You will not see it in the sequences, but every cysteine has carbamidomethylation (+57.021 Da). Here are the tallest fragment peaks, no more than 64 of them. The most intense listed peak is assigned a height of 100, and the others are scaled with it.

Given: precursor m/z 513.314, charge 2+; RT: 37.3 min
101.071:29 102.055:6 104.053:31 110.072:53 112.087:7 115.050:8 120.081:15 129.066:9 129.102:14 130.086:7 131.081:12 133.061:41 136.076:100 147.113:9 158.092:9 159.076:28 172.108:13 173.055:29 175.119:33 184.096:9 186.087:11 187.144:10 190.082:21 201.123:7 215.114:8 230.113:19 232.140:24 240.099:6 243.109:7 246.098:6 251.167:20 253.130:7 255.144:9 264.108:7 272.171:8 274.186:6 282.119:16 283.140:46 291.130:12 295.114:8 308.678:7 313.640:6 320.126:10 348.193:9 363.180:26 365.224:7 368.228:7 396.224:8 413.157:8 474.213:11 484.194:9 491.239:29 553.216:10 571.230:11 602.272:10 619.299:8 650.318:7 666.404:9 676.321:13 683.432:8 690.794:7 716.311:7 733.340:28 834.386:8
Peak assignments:
175.119: y1
272.171: y2
683.432: y6
159.076: b2
230.113: b3
158.092: y1-NH3
255.144: y2-NH3
666.404: y6-NH3
396.224: b5-H2O
131.081: a2
112.087: immonium R-NH3
Candidate sequences: {"SAALAALRPR": "75%", "something unlisted": "25%"}
Precursor neutral mass: 1024.613 Da

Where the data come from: Proteins were subjected to digestion with trypsin. Acquisition details: instrument Q Exactive HF, fragmentation HCD.